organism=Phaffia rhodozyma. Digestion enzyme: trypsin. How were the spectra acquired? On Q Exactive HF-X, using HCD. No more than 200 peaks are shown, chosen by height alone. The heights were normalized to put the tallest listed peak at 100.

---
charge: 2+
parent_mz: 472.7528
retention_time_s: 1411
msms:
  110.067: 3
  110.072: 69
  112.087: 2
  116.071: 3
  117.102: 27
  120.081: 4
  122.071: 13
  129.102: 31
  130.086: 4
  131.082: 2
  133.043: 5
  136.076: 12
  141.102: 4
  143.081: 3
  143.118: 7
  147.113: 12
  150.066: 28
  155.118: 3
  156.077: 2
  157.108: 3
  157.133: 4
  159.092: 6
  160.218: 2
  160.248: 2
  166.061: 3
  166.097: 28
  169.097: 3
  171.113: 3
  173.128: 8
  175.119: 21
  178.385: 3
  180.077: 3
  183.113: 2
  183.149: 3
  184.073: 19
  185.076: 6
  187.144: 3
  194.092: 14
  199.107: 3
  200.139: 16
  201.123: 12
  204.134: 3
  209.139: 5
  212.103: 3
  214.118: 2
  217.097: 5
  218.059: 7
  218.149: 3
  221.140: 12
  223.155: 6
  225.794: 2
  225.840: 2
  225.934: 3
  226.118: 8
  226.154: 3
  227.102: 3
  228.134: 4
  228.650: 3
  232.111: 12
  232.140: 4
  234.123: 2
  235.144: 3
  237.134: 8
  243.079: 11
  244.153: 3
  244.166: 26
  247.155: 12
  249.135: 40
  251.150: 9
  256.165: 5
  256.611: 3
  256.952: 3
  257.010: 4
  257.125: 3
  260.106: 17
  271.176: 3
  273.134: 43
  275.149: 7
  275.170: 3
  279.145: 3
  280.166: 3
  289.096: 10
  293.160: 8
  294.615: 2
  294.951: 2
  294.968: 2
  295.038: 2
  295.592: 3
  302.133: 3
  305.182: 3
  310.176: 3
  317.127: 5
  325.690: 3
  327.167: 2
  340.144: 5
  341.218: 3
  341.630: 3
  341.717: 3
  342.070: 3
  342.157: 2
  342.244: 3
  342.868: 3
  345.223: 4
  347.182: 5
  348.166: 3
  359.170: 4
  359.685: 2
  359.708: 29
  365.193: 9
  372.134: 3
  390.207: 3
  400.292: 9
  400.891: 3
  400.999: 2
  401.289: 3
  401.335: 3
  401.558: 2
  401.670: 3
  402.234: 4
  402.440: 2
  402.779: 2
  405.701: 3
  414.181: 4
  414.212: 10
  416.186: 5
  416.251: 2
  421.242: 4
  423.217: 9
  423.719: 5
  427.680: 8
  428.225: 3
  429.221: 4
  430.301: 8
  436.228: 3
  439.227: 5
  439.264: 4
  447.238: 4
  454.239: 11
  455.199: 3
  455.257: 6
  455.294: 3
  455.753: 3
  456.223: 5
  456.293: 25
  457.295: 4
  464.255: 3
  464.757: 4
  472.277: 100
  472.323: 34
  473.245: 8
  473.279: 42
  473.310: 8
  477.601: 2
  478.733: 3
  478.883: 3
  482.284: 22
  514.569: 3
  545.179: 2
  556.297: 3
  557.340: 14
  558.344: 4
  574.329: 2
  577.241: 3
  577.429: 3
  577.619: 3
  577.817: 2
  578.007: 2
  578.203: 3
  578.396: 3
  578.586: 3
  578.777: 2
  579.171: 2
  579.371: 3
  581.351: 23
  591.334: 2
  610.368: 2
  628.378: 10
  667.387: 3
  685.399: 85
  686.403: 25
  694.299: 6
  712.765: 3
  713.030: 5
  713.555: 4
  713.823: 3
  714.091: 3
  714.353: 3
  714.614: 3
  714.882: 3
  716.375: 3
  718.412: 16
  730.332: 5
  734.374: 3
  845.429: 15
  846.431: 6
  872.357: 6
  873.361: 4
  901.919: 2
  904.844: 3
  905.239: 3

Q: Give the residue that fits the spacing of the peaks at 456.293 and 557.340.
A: The step is 101.047; threonine (T) has residue mass 101.048 and matches it.

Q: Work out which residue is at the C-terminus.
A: R, that is, arginine.

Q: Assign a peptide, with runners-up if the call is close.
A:
#1 VC[Carbamidomethyl]GATPLAR (prob. 0.99)

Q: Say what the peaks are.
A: 175.119 [y1], 456.293 [y4], 228.650 [y4++], 557.340 [y5], 628.378 [y6], 685.399 [y7], 845.429 [y8], 423.217 [y8++], 260.106 [b2], 317.127 [b3], 157.108 [y1-H2O], 439.264 [y4-NH3], 610.368 [y6-H2O], 667.387 [y7-H2O], 414.212 [y8-H2O++], 232.111 [a2], 289.096 [int. C[Carbamidomethyl]GA], 327.167 [int. GATP], 112.087 [Imm-R-NH3], 133.043 [Imm-C(cam)], 423.719 [y8++ M+1], 457.295 [y4 M+1], 558.344 [y5 M+1], 686.403 [y7 M+1], 846.431 [y8 M+1]
Likely interfering peptide: NLHVHLGR (2+), giving 228.134 [b2], 232.140 [y2], 345.223 [y3], 365.193 [b3], 482.284 [y4], 581.351 [y5], 718.412 [y6]